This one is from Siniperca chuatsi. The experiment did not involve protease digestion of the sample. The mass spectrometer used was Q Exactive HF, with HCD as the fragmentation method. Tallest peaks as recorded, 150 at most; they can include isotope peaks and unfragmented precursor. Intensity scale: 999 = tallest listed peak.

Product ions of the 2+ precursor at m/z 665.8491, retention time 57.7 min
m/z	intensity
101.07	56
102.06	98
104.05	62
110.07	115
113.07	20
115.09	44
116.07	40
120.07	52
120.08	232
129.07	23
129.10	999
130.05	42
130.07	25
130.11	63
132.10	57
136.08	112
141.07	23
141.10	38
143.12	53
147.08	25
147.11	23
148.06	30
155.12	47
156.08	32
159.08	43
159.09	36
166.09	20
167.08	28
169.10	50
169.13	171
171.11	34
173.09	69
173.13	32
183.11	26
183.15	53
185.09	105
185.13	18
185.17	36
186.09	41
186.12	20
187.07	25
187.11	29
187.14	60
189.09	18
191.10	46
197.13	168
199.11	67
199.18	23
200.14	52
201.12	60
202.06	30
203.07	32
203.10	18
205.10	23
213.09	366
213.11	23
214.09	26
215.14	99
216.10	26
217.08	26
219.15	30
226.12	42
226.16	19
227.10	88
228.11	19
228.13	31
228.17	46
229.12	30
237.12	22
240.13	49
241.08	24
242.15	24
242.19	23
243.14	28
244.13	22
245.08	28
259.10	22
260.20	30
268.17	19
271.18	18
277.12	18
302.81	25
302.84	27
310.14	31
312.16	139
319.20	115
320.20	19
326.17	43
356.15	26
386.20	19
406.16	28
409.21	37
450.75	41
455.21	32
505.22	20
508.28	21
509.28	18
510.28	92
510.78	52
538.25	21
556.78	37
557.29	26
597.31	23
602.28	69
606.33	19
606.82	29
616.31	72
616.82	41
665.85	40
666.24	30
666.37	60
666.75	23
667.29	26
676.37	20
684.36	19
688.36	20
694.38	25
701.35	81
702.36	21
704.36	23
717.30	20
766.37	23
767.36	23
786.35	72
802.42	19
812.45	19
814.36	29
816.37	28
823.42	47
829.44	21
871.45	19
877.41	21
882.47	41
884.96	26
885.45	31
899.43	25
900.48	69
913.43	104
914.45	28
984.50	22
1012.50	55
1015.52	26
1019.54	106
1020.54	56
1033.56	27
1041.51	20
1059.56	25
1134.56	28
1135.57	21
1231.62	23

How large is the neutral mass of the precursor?
1329.684 Da, i.e. (m/z − 1.00728) × 2.

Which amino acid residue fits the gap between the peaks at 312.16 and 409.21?
The match is proline (P): gap 97.05, residue mass 97.05.

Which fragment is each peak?
120.07 → y1 +T
191.10 → y2 +A
319.20 → y3 +K
694.38 → y6 +EFV
823.42 → y7 +E
1019.54 → y9 +PV
510.28 → y9^2+
1134.56 → y10 +D
1231.62 → y11 +P
616.31 → y11^2+
197.13 → b2 +VP
312.16 → b3 +D
409.21 → b4 +P
508.28 → b5 +V
766.37 → b7 +EE
913.43 → b8 +F
1012.50 → b9 +V
606.33 → b11^2+ +KA
102.06 → y1-H2O
173.09 → y2-H2O
676.37 → y6-H2O
597.31 → b11-H2O^2+
169.13 → a2
984.50 → a9
665.85 → p^2+
310.14 → PDP internal
326.17 → PVE internal
406.16 → EEF internal
455.21 → PVEE internal
538.25 → PDPVE internal
602.28 → PVEEF internal
667.29 → PDPVEE internal
701.35 → PVEEFV internal
120.08 → immonium F
320.20 → y3 M+1
510.78 → y9^2+ M+1
616.82 → y11^2+ M+1
702.36 → PVEEFV internal M+1
1020.54 → y9 M+1
1135.57 → y10 M+1

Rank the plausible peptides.
- VPDPVEEFVKAT (99%)

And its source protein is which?
Myosin-7 (A0A1L5J2F4), residues 39 to 50.

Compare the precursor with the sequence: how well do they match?
The theoretical m/z is 665.8481, which gives an error of +1.5 ppm.